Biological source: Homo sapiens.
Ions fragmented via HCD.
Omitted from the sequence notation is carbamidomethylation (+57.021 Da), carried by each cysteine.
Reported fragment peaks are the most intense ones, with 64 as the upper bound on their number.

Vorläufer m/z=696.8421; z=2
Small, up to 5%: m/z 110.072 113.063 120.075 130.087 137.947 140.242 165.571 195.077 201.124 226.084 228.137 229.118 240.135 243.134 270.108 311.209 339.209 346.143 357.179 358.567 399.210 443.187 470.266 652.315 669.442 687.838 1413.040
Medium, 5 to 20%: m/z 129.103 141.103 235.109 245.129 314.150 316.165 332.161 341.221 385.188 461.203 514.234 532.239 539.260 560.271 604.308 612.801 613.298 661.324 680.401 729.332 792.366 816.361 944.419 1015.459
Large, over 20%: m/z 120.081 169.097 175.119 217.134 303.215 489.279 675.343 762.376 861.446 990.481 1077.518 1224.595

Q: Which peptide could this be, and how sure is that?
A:
- APFSEVSADGEKR 0.99

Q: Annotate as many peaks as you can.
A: 120.081: F immonium; 141.103: a2; 169.097: b2; 175.119: y1; 201.124: EV-CO internal; 217.134: PF-CO internal; 229.118: EV internal; 235.109: FS internal; 245.129: PF internal; 303.215: y2; 314.150: PFS-H2O internal; 316.165: b3; 332.161: PFS internal; 385.188: b4-H2O; 461.203: PFSE internal; 489.279: y4; 514.234: b5-H2O; 532.239: b5; 539.260: y10²⁺; 560.271: PFSEV internal; 604.308: y5; 612.801: y11²⁺; 613.298: b6-H2O; 652.315: y12-H2O²⁺; 661.324: y12²⁺; 675.343: y6; 687.838: parent-H2O²⁺; 762.376: y7; 861.446: y8; 990.481: y9; 1077.518: y10; 1224.595: y11

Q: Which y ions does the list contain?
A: y1, y2, y4, y5, y6, y7, y8, y9, y10, y11 and y12.

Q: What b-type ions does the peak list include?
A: b2, b3 and b5.